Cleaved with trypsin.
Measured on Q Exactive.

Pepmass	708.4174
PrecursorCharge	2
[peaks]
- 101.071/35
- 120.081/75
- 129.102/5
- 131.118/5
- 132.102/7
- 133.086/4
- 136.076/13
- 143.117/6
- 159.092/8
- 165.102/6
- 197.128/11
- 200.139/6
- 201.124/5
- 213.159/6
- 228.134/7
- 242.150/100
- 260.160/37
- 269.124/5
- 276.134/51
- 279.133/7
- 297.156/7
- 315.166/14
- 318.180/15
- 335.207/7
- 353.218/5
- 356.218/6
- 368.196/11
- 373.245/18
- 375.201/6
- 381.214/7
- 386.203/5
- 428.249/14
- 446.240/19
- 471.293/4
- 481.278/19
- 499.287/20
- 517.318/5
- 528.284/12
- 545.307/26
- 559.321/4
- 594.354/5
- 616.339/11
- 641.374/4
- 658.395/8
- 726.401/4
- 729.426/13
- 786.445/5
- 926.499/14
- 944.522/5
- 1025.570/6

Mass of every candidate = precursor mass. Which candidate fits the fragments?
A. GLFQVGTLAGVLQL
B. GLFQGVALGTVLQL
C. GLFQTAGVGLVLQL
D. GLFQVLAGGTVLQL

(D)

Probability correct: 99%
Annotated peaks:
m/z 101.071: immonium Q
m/z 120.081: immonium F
m/z 132.102: y1
m/z 143.117: a2
m/z 242.150: y2-H2O
m/z 260.160: y2
m/z 315.166: internal GGTV
m/z 318.180: b3
m/z 356.218: y3-NH3
m/z 373.245: y3
m/z 375.201: internal FQV
m/z 446.240: b4
m/z 528.284: b5-NH3
m/z 545.307: b5
m/z 641.374: b6-NH3
m/z 658.395: b6
m/z 729.426: b7
m/z 786.445: b8
m/z 926.499: b10-H2O
m/z 944.522: b10
m/z 1025.570: b11-H2O